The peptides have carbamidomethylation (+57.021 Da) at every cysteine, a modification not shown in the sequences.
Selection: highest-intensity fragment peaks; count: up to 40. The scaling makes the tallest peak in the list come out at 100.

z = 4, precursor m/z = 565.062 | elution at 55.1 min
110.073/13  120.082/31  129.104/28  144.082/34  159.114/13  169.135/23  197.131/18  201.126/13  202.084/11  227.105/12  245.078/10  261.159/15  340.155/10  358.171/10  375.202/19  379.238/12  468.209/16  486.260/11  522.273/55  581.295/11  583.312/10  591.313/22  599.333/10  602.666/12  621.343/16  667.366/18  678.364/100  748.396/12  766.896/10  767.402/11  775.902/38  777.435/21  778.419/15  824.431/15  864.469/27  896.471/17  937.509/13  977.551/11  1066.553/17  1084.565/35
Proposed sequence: EDIQLKDLEPVLSVGVFNNK
Match probability: 99%
Modified residues: none; Formula: C101H165N25O33; Calculated monoisotopic mass: 2256.2002 Da; Share of listed intensity explained: 69%; Backbone bonds with an ion: 11 of 19; Protein match: Torsin-1B (TOR1B, O14657); Position in protein: 236-255; Taxon: Homo sapiens; Precursor neutral mass: 2256.219 Da
Peak annotations: {"120.082": "imm. F", "129.104": "y1-H2O+", "169.135": "int(PV-CO)", "197.131": "int(PV)", "201.126": "int(LS)", "227.105": "int(EP)", "245.078": "b2+", "261.159": "y2+", "340.155": "b3-H2O+", "375.202": "y3+", "468.209": "b4-H2O+", "486.260": "int(KDLE)", "522.273": "y4+", "581.295": "b5-H2O+", "591.313": "b10++", "621.343": "y5+", "678.364": "y6+", "777.435": "y7+", "824.431": "b7-H2O+", "864.469": "y8+", "937.509": "b8-H2O+", "977.551": "y9+", "1066.553": "b9-H2O+", "1084.565": "b9+"}

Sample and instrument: The sample material stems from Homo sapiens. The enzyme used for digestion was trypsin. For these spectra the fragmentation method was HCD.